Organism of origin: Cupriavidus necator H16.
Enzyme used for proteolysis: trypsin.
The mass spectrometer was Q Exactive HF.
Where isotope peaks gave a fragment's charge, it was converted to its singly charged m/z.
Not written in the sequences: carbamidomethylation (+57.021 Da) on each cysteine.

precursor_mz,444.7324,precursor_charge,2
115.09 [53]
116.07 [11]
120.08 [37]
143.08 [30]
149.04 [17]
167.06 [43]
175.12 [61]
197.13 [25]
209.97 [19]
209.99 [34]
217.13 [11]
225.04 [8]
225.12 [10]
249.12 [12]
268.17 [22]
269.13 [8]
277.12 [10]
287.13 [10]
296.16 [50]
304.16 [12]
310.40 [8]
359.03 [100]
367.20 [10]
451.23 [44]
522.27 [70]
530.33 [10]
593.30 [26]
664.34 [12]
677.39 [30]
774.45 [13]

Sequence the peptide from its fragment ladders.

Converting the precursor at m/z 444.7324 (2+) to neutral mass gives 887.450 Da.

Take water plus a proton (19.018) as the start and read the y series from the C-terminus:
y1 175.12: +156.10 = R
y2 304.16: +129.04 = E
y3 451.23: +147.07 = F
y4 522.27: +71.04 = A
y5 593.30: +71.03 = A
y6 664.34: +71.04 = A
Gap between the last y ion and the whole peptide (MH+): 224.12 = an unresolved gap

b series from the N-terminal end, starting value H+ (1.007):
b? 225.12: +224.11 = an unresolved gap
b? 296.16: +71.04 = A
b? 367.20: +71.04 = A

That gives <224.11>AAAFER; these steps do not settle the rest.

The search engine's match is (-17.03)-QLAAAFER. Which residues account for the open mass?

Gap 224.11 -> (-17.03)-QL (224.116)
The peptide's calculated mass is 887.450 Da.

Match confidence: high, 99%
Identified fragments:
- 115.09: internal AA-CO
- 120.08: F immonium
- 143.08: internal AA
- 175.12: y1
- 197.13: a2
- 225.12: b2
- 249.12: internal FE-CO
- 268.17: a3
- 277.12: internal FE
- 287.13: y2-NH3
- 296.16: b3
- 304.16: y2
- 367.20: b4
- 451.23: y3
- 522.27: y4
- 593.30: y5
- 664.34: y6